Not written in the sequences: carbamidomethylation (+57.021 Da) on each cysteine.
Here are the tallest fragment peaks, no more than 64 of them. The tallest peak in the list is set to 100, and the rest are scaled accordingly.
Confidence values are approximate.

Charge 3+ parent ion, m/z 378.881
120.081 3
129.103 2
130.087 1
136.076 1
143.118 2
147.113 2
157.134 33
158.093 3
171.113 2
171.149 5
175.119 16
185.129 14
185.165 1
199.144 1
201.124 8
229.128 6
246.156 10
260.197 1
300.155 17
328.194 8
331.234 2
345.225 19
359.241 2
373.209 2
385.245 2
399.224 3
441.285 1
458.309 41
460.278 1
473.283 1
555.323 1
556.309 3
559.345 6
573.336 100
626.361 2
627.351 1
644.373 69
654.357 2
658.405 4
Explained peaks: immonium F at 120.081, y1-NH3 at 158.093, y1 at 175.119, y2-NH3 at 229.128, y2 at 246.156, y3 at 359.241, parent-NH3+++ at 373.209, y5 at 473.283
Best candidate: KFISADGGIAR (prob. 0.45); alternatively KFISADGGLAR (prob. 0.45)
Leucine and isoleucine cannot be told apart here.
Apparently also in the isolation window: LADIVAR (2+, m/z 379.23): b2 at 185.129, b3 at 300.155, y3 at 345.225, y4 at 458.309, y5 at 573.336, y6 at 644.373

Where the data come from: The analysed material came from Moorella thermoacetica ATCC 39073. Sample details: strain: ATCC 39073. The digesting enzyme was trypsin. Instrument: Orbitrap Fusion Lumos; fragmentation: HCD.